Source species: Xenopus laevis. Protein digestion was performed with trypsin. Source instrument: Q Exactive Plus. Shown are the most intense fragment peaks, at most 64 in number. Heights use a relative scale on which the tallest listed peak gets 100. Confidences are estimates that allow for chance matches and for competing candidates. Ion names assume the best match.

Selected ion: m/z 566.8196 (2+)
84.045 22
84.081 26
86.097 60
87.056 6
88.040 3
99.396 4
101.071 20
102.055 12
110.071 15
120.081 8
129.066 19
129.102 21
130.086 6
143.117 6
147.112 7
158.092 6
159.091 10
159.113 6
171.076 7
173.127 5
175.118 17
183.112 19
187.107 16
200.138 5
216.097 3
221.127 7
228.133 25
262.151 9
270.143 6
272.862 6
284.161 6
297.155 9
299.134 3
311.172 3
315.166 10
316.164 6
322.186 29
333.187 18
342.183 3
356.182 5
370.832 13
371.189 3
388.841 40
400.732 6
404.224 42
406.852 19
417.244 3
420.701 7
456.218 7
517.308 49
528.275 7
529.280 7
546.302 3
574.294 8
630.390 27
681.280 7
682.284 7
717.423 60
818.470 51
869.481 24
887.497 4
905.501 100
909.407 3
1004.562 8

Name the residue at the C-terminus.
R, arginine.

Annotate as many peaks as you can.
86.097 L/I immonium, 101.071 a2, 129.066 b2, 158.092 y1-17, 159.113 VS-28 internal, 175.118 y1, 187.107 VS internal, 200.138 a3, 228.133 b3, 262.151 y2, 297.155 b4-18, 315.166 b4, 316.164 y3-17, 333.187 y3, 400.732 y8-18^2, 404.224 y4, 517.308 y5, 630.390 y6, 717.423 y7, 818.470 y8, 887.497 y9-18, 905.501 y9, 1004.562 y10

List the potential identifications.
GAVSTSLLAASR
Estimated confidence: 99%

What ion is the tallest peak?
m/z 905.501 is labelled y9, which refers to the last 9 residues (STSLLAASR), charge 1+.

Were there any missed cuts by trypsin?
No.

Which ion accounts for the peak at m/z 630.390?
Peak at m/z 630.390, assigned y6: the last 6 residues (LLAASR), charge 1+.

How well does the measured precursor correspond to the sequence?
Calculated m/z 566.8197 implies an error of -0.1 ppm.